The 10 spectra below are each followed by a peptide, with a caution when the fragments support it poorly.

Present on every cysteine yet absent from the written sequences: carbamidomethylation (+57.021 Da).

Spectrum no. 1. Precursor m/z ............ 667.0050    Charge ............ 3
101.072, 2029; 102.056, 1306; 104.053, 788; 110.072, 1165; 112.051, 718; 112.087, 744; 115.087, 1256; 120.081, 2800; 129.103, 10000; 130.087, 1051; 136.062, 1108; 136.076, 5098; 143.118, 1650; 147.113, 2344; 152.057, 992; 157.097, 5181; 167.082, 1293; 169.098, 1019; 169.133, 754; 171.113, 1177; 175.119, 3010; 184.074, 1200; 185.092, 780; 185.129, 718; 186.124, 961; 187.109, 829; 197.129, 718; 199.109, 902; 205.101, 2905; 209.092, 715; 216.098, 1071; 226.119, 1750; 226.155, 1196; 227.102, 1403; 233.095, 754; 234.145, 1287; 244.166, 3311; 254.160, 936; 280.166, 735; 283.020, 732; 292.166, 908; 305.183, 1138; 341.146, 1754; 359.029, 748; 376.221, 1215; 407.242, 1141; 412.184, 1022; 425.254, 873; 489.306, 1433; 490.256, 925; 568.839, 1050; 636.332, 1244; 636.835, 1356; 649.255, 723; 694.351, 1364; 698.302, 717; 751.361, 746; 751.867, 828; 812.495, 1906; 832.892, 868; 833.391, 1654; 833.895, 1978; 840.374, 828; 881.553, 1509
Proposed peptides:
  YKPQDATTNPS[Phospho]LILAASK as its M+1 isotope, probability 0.70
  YKPQDATT[Phospho]NPSLILAASK as its M+1 isotope, probability 0.10
  YKPQDAT[Phospho]TNPSLILAASK as its M+1 isotope, probability 0.05
The site of the modification is ambiguous.
Fragment annotation for the leading candidate:
101.072 → imm Q
129.103 → y1-H2O
130.087 → y1-NH3
136.076 → imm Y
147.113 → y1
234.145 → y2
292.166 → b2
305.183 → y3
376.221 → y4
489.306 → y5
881.553 → y9-H3PO4

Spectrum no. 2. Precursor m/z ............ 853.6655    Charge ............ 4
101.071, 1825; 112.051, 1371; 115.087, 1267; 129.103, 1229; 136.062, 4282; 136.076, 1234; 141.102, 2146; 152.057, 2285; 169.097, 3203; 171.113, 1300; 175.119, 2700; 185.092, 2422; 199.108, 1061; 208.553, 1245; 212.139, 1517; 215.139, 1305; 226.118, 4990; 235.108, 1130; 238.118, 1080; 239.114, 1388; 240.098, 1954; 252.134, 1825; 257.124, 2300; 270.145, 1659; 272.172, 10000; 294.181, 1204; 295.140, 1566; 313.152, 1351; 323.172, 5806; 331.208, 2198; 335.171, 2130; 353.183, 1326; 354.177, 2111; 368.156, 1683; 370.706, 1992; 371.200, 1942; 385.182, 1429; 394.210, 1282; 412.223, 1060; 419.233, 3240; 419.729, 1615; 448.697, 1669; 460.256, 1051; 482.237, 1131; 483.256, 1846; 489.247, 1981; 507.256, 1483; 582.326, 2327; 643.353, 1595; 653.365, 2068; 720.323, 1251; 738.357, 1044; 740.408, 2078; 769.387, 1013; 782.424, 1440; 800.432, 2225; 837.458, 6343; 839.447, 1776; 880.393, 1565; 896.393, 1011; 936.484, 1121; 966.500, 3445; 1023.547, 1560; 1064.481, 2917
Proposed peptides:
  ELPPQPS[Phospho]PPVPQQQQQQQQQTTPPPTNGVR as its M+1 isotope, probability 0.25
Fragment annotation:
101.071 → imm Q
175.119 → y1
215.139 → a2
331.208 → y3
370.706 → y7++
419.233 → y8++
643.353 → y6
740.408 → y7
837.458 → y8

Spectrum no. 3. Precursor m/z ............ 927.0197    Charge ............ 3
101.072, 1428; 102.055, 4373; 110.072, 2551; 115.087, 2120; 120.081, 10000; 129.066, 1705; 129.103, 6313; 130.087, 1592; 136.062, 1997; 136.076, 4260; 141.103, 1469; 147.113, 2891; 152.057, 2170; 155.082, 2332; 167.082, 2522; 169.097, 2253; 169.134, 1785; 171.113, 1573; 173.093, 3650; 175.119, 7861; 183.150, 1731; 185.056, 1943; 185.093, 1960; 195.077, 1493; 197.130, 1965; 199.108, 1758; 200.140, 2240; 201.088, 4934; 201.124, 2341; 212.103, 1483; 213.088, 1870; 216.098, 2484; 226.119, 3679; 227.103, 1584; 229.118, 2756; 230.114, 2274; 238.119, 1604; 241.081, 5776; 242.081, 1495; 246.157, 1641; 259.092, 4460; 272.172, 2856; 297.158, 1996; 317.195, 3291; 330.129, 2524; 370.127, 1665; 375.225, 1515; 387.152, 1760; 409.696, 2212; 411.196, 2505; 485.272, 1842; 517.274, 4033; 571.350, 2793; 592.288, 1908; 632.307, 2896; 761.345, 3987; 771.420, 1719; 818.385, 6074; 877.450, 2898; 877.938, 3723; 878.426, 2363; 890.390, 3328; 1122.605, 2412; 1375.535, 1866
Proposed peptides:
  AEEEEEDVDLFGS[Phospho]DDEEEDAEAAR, probability 0.90
Fragment annotation:
102.055 → imm E
120.081 → imm F
173.093 → a2
175.119 → y1
201.088 → b2
246.157 → y2
317.195 → y3
330.129 → b3
387.152 → internal-DAEA
517.274 → y5
632.307 → y6
761.345 → y7
890.390 → y8
1375.535 → y13-H3PO4

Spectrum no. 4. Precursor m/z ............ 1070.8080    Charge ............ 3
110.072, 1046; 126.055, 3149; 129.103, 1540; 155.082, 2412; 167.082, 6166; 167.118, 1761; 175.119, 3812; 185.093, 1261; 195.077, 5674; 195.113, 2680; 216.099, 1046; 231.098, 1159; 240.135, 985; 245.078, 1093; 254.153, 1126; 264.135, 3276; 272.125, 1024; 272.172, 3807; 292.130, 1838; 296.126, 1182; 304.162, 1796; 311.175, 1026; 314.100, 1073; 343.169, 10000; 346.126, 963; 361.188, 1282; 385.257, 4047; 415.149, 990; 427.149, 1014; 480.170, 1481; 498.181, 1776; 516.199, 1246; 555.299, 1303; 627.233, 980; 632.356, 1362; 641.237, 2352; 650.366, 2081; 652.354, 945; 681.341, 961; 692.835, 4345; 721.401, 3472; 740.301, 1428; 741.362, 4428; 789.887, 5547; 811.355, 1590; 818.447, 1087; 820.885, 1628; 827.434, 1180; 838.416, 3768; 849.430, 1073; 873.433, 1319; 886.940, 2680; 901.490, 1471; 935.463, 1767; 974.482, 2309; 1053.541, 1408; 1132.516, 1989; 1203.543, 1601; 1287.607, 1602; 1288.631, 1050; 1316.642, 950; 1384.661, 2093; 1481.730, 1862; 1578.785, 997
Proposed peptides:
  EDSTTEDSIPS[Phospho]PPPPPPPPTDTPLTEEER as its M+2 isotope, probability 0.40
  EDSTTEDS[Phospho]IPSPPPPPPPPTDTPLTEEER as its M+2 isotope, probability 0.35
  EDS[Phospho]TTEDSIPSPPPPPPPPTDTPLTEEER as its M+2 isotope, probability 0.05
  EDSTT[Phospho]EDSIPSPPPPPPPPTDTPLTEEER as its M+2 isotope, probability 0.05
The site of the modification is ambiguous.
Fragment annotation for the leading candidate:
175.119 → y1
245.078 → b2
304.162 → y2
314.100 → b3-H2O
346.126 → internal-TED
415.149 → b4-H2O
516.199 → b5-H2O
692.835 → y12++
741.362 → y13++
789.887 → y14++
838.416 → y15++
873.433 → y7
886.940 → y16++
935.463 → y17++
974.482 → y8
1287.607 → y11
1384.661 → y12

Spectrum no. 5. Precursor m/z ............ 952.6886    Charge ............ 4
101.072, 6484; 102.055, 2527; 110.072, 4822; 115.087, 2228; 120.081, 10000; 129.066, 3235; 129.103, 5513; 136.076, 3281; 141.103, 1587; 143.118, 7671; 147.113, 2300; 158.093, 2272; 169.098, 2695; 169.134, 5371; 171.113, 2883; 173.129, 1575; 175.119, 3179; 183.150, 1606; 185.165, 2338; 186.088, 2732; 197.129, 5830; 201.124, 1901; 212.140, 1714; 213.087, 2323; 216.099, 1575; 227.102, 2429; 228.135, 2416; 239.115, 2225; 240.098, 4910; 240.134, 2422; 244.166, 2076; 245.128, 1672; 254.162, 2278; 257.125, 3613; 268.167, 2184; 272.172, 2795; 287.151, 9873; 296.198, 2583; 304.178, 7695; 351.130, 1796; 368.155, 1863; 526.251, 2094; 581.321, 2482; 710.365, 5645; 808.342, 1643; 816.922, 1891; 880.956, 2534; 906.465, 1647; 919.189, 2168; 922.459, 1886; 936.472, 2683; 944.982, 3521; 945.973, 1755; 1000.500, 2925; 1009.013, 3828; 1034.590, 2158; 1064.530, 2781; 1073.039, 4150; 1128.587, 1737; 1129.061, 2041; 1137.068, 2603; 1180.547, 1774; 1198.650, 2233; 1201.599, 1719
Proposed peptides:
  FRPPT[Phospho]EPDEEQQQQQQQQQQQQQGHEIRPR as its M+1 isotope, probability 0.75
  FRPPT[Phospho]EPDEEQQ[Deamidated]QQQQQQQQQQQGHEIRPR, probability 0.10
A deamidated peptide is hard to tell from a heavier isotope of the unmodified one.
Fragment annotation for the leading candidate:
101.072 → imm Q
102.055 → imm E
110.072 → imm H
120.081 → imm F
158.093 → y1-NH3
175.119 → y1
186.088 → internal-QG
213.087 → internal-PD
227.102 → internal-EP
254.162 → y2-H2O
257.125 → internal-QQ
272.172 → y2
287.151 → b2-NH3
304.178 → b2
526.251 → b9-H3PO4++
581.321 → b5-H3PO4
710.365 → b6-H3PO4
808.342 → b6
816.922 → y13++
880.956 → y14++
936.472 → y15-NH3++
944.982 → y15++
1000.500 → y16-NH3++
1009.013 → y16++
1064.530 → y17-NH3++
1073.039 → y17++
1137.068 → y18++

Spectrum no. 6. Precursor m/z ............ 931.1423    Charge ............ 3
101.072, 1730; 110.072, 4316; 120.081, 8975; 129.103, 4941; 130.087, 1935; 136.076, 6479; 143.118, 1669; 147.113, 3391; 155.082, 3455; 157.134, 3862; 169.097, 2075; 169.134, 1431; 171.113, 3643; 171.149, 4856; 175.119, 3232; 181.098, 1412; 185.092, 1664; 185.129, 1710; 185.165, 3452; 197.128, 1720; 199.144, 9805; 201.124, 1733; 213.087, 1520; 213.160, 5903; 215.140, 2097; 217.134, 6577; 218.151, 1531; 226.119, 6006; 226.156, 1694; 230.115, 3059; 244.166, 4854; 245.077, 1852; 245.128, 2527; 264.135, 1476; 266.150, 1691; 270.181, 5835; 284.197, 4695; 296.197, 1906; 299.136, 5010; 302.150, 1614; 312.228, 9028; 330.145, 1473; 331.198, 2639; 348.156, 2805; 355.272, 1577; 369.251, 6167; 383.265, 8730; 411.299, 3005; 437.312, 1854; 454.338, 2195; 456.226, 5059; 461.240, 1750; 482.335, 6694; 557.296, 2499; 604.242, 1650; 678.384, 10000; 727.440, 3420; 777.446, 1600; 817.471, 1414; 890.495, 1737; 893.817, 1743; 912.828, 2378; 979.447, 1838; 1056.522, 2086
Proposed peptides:
  VVLVAVPGAFT[Phospho]PTCQQQHVPSYLAK as its M+1 isotope, probability 0.65
  VVLVAVPGAFTPT[Phospho]CQQQHVPSYLAK as its M+1 isotope, probability 0.25
The site of the modification is ambiguous.
Fragment annotation for the leading candidate:
101.072 → imm Q
110.072 → imm H
120.081 → imm F
129.103 → y1-H2O
130.087 → y1-NH3
136.076 → imm Y
147.113 → y1
171.149 → a2
199.144 → b2
201.124 → y2-NH3
218.151 → y2
226.119 → internal-PGA
270.181 → internal-VAV
284.197 → internal-LVA
312.228 → b3
330.145 → internal-PSY-H2O
348.156 → internal-PSY
383.265 → internal-VLVA
411.299 → b4
454.338 → a5
461.240 → internal-PSYL
482.335 → b5
678.384 → y6
777.446 → y7
1056.522 → y19-H3PO4++

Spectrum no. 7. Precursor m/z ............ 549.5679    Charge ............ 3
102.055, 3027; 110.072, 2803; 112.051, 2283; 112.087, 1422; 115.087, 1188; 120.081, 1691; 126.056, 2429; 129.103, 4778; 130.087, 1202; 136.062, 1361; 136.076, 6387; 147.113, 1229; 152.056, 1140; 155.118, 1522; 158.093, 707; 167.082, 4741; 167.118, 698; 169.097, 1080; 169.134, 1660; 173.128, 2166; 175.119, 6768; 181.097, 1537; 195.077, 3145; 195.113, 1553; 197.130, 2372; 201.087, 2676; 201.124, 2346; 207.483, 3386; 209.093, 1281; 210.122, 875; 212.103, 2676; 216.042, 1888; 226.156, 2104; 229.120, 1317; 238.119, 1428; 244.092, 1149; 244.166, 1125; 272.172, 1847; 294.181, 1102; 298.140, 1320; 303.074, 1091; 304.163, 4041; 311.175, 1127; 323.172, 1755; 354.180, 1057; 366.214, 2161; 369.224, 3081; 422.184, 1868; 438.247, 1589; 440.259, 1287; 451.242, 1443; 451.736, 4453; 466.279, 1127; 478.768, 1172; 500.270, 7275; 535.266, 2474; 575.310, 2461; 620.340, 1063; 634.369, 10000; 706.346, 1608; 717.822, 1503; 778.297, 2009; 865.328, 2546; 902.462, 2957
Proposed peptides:
  VENEPNVSY[Phospho]ICSR, probability 0.95
Fragment annotation:
102.055 → imm E
112.087 → imm R-NH3
136.076 → imm Y
158.093 → y1-NH3
175.119 → y1
201.124 → a2
216.042 → imm Y(ph)
229.120 → b2
422.184 → y3
535.266 → y4
778.297 → y5
865.328 → y6

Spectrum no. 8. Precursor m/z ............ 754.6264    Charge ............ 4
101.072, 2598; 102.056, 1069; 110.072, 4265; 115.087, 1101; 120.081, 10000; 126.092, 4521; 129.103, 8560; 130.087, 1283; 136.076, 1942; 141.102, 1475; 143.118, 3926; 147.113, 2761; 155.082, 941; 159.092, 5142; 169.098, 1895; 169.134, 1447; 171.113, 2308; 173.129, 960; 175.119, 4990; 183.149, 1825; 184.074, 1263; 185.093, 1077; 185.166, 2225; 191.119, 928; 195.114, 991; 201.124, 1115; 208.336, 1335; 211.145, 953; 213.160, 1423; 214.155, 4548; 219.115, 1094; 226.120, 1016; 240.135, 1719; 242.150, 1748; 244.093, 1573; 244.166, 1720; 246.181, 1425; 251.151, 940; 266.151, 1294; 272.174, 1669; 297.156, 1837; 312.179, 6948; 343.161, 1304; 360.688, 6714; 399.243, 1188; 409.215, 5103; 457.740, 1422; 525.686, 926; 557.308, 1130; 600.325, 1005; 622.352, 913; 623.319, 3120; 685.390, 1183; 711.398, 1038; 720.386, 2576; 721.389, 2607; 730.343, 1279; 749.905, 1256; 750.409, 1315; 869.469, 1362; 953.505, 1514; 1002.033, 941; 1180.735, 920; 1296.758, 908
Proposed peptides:
  ATEHIAPPPPPAPAQPVQS[Phospho]PALSRPDHR as its M+1 isotope, probability 0.80
  ATEHIAPPPPPAPAQPVQSPALS[Phospho]RPDHR as its M+1 isotope, probability 0.05
The site of the modification is ambiguous.
Fragment annotation for the leading candidate:
101.072 → imm Q
102.056 → imm E
110.072 → imm H
155.082 → b2-H2O
175.119 → y1
240.135 → internal-APA
266.151 → internal-APP
297.156 → internal-PAQ
312.179 → y2
360.688 → b7++
409.215 → b8++
457.740 → b9++
557.308 → internal-PPPPPA
623.319 → b6
721.389 → y13-H3PO4++
869.469 → y16-H3PO4++
953.505 → y18-H3PO4++
1002.033 → y19-H3PO4++

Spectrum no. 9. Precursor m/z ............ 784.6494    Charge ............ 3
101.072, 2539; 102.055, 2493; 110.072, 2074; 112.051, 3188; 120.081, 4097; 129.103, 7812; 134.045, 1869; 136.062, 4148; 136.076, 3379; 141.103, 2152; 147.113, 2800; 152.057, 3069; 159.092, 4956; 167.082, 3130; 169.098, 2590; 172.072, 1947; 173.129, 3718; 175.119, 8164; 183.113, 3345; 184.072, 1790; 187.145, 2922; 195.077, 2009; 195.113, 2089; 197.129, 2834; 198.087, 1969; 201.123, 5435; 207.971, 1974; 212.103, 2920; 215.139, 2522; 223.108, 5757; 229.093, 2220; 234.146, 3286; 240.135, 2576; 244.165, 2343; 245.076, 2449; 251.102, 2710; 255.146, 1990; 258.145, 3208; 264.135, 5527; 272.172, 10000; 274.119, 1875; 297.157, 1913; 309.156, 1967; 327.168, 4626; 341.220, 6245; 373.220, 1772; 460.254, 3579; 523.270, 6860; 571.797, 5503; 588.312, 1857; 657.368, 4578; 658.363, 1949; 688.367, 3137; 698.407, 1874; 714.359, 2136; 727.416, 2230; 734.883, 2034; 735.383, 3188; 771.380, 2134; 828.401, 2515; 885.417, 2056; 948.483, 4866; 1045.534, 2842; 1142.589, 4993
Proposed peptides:
  SYSWMNAGAGGGGGGGGGGGS[Phospho]GASTPR as its M+2 isotope, probability 0.85
Fragment annotation:
136.076 → imm Y
159.092 → imm W
172.072 → internal-GGG
175.119 → y1
223.108 → a2
229.093 → internal-GGGG
251.102 → b2
255.146 → y2-NH3
272.172 → y2
373.220 → y3
460.254 → y4
588.312 → y6
714.359 → y8-H3PO4
771.380 → y9-H3PO4
828.401 → y10-H3PO4
885.417 → y11-H3PO4

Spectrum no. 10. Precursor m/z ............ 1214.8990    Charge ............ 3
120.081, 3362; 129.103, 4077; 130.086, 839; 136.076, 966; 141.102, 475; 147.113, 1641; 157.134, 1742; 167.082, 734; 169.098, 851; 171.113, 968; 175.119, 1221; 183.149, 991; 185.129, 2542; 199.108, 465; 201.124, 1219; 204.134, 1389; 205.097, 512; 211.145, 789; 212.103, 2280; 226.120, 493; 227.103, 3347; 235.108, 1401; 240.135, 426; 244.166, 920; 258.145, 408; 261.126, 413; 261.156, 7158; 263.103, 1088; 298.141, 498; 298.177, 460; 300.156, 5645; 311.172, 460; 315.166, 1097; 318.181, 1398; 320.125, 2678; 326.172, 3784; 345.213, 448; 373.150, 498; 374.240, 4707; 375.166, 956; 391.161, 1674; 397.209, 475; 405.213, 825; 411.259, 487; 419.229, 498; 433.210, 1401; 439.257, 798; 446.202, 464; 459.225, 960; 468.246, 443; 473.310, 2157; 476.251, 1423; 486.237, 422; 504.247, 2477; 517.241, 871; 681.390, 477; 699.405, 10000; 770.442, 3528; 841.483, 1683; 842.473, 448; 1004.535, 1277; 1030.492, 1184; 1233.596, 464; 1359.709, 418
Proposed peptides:
  IADFGLSNIM[Oxidation]TDGNFLKTSCGS[Phospho]PNYAAPEVIGGK as its M+2 isotope, probability 0.35
  IADFGLSNIM[Oxidation]TDGNFLKTS[Phospho]CGSPNYAAPEVIGGK as its M+2 isotope, probability 0.20
  IADFGLSNIM[Oxidation]TDGNFLKT[Phospho]SCGSPNYAAPEVIGGK as its M+2 isotope, probability 0.10
  IADFGLS[Phospho]NIM[Oxidation]TDGNFLKTSCGSPNYAAPEVIGGK as its M+2 isotope, probability 0.10
The site of the modification is ambiguous.
Fragment annotation for the leading candidate:
120.081 → imm F
129.103 → y1-H2O
130.086 → y1-NH3
136.076 → imm Y
141.102 → internal-AP-CO
147.113 → y1
157.134 → a2
169.098 → internal-AP
171.113 → internal-GL
185.129 → b2
199.108 → internal-PE-CO
201.124 → internal-LS
204.134 → y2
205.097 → internal-FG
212.103 → internal-PN
227.103 → internal-PE
235.108 → internal-YA
240.135 → internal-AAP
258.145 → internal-GLS
261.126 → internal-IM[Oxidation]
261.156 → y3
263.103 → internal-DF
298.141 → internal-APE
300.156 → b3
315.166 → internal-LSN
318.181 → internal-FGL
320.125 → internal-DFG
326.172 → internal-PEV
374.240 → y4
375.166 → internal-PNY
391.161 → internal-ADFG
397.209 → internal-APEV
405.213 → internal-FGLS
433.210 → internal-DFGL
439.257 → internal-PEVI
446.202 → internal-PNYA
473.310 → y5
476.251 → a5
486.237 → b5-H2O
504.247 → b5
517.241 → internal-PNYAA
681.390 → y7-H2O
699.405 → y7
770.442 → y8
841.483 → y9
1004.535 → y10

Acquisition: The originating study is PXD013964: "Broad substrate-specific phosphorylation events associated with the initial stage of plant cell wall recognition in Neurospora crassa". The biological source of the sample is Neurospora crassa. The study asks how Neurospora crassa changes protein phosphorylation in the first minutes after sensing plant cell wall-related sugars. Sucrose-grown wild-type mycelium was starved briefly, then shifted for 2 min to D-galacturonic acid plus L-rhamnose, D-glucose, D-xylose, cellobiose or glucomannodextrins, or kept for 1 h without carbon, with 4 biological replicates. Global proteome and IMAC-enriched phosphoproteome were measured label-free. Digested with trypsin. Acquisition was done on Q Exactive.